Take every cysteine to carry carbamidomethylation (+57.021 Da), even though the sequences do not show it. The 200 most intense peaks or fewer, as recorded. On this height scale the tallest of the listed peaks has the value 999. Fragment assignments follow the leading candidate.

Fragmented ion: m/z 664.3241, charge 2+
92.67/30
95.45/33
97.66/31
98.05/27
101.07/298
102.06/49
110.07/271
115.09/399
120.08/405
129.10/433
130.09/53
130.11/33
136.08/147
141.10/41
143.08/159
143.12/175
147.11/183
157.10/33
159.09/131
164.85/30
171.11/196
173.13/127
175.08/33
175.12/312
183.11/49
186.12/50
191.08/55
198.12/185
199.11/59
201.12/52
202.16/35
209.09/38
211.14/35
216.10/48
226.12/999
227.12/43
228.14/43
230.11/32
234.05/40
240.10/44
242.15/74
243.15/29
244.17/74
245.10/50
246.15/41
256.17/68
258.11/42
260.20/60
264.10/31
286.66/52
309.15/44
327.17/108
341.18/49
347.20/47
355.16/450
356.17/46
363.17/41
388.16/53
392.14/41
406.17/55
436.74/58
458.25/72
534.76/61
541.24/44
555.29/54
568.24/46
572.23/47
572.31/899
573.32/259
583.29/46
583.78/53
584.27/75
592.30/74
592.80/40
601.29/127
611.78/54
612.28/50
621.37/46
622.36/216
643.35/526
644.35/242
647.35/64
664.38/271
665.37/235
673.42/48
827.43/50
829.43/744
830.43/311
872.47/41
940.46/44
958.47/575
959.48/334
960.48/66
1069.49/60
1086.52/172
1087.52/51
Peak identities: 101.07 immonium Q | 102.06 immonium E | 159.09 immonium W | 175.12 y1 | 246.15 y2 | 286.66 y5(2+) | 309.15 PQT-H2O internal | 327.17 PQT internal | 347.20 y3 | 355.16 PQE internal | 356.17 PQE internal M+1 | 534.76 y9-H2O(2+) | 541.24 PQEW internal | 555.29 y5-NH3 | 572.31 y5 | 573.32 y5 M+1 | 583.29 y10-H2O(2+) | 583.78 y10-NH3(2+) | 592.30 y10(2+) | 592.80 y10(2+) M+1 | 612.28 PQEWA internal | 643.35 y6 | 644.35 y6 M+1 | 829.43 y7 | 830.43 y7 M+1 | 940.46 y8-H2O | 958.47 y8 | 959.48 y8 M+1 | 960.48 y8 M+2 | 1086.52 y9 | 1087.52 y9 M+1
Match: (carb)-TPQEWAPQTAR
Probability: 99%
Other possibilities: none
Theoretical neutral mass: 1326.6317 Da
Intensity explained: 48%
Backbone bonds with an ion: 9 of 10
Order not fixed by the main ion series: P7-Q8

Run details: Sampled organism(s): Homo sapiens. The sample: material: lung tissue; clinical group: lung squamous cell carcinoma tumor; method: label-free LC-MS/MS, Q Exactive, basic reversed-phase fractionation; fraction: bRPLC fraction 07. Proteins were proteolysed with trypsin. The technique used to fragment the peptides was HCD.